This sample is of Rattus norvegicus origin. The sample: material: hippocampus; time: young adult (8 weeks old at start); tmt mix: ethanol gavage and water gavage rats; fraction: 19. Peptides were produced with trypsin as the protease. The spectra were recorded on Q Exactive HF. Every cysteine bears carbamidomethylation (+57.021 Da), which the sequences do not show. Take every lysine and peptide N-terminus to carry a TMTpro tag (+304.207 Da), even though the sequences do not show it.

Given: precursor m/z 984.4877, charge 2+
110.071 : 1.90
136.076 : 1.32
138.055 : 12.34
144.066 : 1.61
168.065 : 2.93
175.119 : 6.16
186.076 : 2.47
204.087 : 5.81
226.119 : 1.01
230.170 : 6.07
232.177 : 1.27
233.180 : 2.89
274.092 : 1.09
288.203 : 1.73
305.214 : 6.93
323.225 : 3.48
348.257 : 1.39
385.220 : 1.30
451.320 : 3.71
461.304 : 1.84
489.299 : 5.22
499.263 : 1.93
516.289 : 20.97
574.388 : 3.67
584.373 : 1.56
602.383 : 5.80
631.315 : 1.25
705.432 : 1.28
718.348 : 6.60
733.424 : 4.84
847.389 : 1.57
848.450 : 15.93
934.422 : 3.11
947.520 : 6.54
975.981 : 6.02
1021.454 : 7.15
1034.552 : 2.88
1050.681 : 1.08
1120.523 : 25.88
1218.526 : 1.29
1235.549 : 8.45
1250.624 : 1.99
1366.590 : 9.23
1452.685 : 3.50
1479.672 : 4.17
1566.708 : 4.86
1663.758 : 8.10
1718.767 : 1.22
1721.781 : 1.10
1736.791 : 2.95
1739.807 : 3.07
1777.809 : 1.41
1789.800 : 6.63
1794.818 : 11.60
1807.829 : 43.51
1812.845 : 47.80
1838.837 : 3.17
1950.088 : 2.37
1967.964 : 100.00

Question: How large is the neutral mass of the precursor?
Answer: 1966.961 Da, which is the difference m/z − 1.00728 multiplied by 2.

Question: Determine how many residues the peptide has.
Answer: A total of 15 residues.

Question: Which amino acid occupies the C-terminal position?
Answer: R, arginine.

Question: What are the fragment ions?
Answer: 175.119 -> y1 +R, 288.203 -> y2 +I, 516.289 -> y4 +NN, 631.315 -> y5 +D, 718.348 -> y6 +S, 847.389 -> y7 +E, 934.422 -> y8 +S, 1021.454 -> y9 +S, 1120.523 -> y10 +V, 1235.549 -> y11 +D, 1366.590 -> y12 +M, 1479.672 -> y13 +L, 489.299 -> b2 +PS, 602.383 -> b3 +L, 733.424 -> b4 +M, 848.450 -> b5 +D, 947.520 -> b6 +V, 1034.552 -> b7 +S, 1250.624 -> b9 +SE, 1452.685 -> b11 +SD, 385.220 -> y3-NH3, 499.263 -> y4-NH3, 1218.526 -> y11-NH3, 584.373 -> b3-H2O, 461.304 -> a2, 574.388 -> a3, 705.432 -> a4, 975.981 -> precursor-NH3^2, 1967.964 -> precursor, 305.214 -> intact tag

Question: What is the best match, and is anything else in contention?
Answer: PSLMDVSSESDNNIR [99%]

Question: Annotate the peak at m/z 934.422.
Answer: That's y8 at m/z 934.422, in other words the last 8 residues (SESDNNIR), charge 1+.

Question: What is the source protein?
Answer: HECT-type E3 ubiquitin transferase (Nedd4l, A0A0G2JUY1), residues 489 to 503.